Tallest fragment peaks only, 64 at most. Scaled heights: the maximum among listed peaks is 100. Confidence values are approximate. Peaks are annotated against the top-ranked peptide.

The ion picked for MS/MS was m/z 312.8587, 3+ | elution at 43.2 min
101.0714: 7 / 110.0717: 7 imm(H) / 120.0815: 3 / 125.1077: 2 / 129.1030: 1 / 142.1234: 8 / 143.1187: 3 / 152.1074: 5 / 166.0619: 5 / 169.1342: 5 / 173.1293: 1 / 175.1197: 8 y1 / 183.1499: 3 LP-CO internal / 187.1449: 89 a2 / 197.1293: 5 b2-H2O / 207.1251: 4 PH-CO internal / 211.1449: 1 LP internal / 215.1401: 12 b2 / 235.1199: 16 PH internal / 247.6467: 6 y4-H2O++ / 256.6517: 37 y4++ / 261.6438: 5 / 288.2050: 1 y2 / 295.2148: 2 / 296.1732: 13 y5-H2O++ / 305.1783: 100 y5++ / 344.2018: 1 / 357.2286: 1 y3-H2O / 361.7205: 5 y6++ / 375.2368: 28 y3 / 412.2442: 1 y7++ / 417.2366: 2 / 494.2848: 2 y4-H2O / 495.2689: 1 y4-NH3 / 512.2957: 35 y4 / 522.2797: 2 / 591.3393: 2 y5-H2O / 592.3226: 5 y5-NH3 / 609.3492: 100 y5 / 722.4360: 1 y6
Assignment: LTLPHSIR
Confidence in the match: 99%
Alternatives: n/a
Modifications: none | Calculated mass: 935.5553 Da | Error: -1.0 ppm | Cleavages seen: 7 of 7 | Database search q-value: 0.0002 | Protein match: Ribosomal L1 domain-containing protein 1 (RSL1D1, O76021) | Position in protein: 82-89 | Measured neutral mass: 935.554 Da

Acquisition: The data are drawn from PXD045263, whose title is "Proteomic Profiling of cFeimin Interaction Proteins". The material is from Homo sapiens. Conditions of this sample: strain: HSkMC; material: skeletal muscle cells; genotype: overexpression of Flag-tagged cFeimin; treatment: adenoviral infection; bait Flag-cFeimin; time: 48 h differentiation; extract: anti-Flag (DYKDDDK) agarose pull-down; fraction: gel region 50-75 kDa. Proteins were subjected to digestion with trypsin. Mass spectrometer Orbitrap Fusion, fragmentation HCD.